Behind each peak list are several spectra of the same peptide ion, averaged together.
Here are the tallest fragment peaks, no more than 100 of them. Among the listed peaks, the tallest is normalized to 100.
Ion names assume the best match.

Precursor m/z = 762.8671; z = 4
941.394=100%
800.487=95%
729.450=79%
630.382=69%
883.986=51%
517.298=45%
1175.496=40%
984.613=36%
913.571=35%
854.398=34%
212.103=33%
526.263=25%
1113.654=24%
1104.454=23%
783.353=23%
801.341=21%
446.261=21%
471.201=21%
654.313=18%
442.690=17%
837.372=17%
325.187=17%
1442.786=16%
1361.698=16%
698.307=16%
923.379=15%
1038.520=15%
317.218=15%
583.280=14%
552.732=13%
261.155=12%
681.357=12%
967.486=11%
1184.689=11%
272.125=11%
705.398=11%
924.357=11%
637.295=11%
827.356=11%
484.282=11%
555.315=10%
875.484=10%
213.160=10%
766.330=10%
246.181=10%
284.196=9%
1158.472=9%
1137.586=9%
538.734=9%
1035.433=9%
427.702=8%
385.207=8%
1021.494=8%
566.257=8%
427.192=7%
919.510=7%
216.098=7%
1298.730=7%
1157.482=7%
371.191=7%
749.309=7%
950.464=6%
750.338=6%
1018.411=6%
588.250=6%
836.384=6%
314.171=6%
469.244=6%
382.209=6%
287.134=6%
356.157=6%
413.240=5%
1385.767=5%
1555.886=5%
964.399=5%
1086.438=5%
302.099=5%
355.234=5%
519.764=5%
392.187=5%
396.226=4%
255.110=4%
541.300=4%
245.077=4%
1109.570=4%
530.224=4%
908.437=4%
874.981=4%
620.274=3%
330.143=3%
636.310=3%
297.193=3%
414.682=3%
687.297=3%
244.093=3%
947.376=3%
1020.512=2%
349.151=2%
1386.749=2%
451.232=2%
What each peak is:
- 246.18: y2 +VK
- 317.22: y3 +A
- 446.26: y4 +E
- 517.30: y5 +A
- 630.38: y6 +I
- 729.45: y7 +V
- 800.49: y8 +A
- 913.57: y9 +L
- 984.61: y10 +A
- 1113.65: y11 +E
- 1184.69: y12 +A
- 1298.73: y13 +N
- 1385.77: y14 +S
- 1442.79: y15 +G
- 883.99: y18++ +PNL
- 919.51: y19++ +A
- 874.98: y18-H2O++
- 244.09: int(EGG)
- 272.13: int(VGD)
- 284.20: int(LAV)
- 287.13: int(NTA)
- 302.10: int(GDE)
- 314.17: int(EAL)
- 325.19: int(PNL)
- 330.14: int(GSNA)
- 349.15: int(GGYA)
- 355.23: int(ALAV)
- 371.19: int(AEAV)
- 382.21: int(PNLG)
- 385.21: int(AEAL)
- 396.23: int(APNL)
- 413.24: int(VIAE)
- 469.24: int(PNLGS)
- 583.28: int(PNLGSN)
- 1386.75: y14 isotope
Leading candidate: (succ)-M(ox)NTAVGDEGGYAPNLGSNAEALAVIAEAVK [confident]
Modifications: succinylation on the N-terminus and oxidation on M1
Calculated mass: 3047.4394 Da
Share of listed intensity explained: 46%
Cleavages seen: 16 of 29
Protein's organism: Escherichia coli
Order taken from the database: M1-Y11, P13-L15, V29-K30

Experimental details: Taxonomy: Escherichia coli. Fragmentation by HCD.